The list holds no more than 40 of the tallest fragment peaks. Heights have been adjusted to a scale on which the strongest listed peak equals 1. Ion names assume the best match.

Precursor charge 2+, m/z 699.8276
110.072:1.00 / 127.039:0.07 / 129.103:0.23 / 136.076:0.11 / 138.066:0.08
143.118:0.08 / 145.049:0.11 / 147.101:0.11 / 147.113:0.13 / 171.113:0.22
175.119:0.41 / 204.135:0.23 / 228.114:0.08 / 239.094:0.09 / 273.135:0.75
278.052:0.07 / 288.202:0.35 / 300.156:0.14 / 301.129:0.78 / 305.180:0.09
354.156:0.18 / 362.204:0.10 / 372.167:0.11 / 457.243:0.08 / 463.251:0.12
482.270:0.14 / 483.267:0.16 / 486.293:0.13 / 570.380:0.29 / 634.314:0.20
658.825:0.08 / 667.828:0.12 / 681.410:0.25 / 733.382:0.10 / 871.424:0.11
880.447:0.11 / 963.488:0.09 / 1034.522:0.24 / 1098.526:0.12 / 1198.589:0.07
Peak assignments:
| m/z | ion |
|---|---|
| 147.113 | y1 +K |
| 204.135 | y2 +G |
| 305.180 | y3 +T |
| 362.204 | y4 +G |
| 463.251 | y5 +T |
| 634.314 | y7 +GN |
| 733.382 | y8 +V |
| 880.447 | y9 +F |
| 1098.526 | y11 +AM[+15.9949] |
| 301.129 | b2 +HY |
| 372.167 | b3 +A |
| 129.103 | y1-H2O |
| 963.488 | y10-CH4SO |
| 1034.522 | y11-CH4SO |
| 354.156 | b3-H2O |
| 273.135 | a2 |
| 667.828 | precursor-CH4SO^2+ |
| 110.072 | imm. H |
| 136.076 | imm. Y |
Candidate: HYAM[+15.9949]FVGNTGTGK
Confidence: secure
Could also be: -
Calculated mass: 1397.6398 Da; Mass error: +0.6 ppm; Share of listed intensity explained: 61%; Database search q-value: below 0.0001; Stretches of unproven order: H1-Y2, G7-N8

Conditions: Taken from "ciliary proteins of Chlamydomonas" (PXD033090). The biological source of the sample is Chlamydomonas reinhardtii. Recorded for this sample: strain: 21gr (CC-1690, mt+); genotype: wild type; material: cilia. enzyme=trypsin. Instrument and fragmentation method: Q Exactive HF, HCD.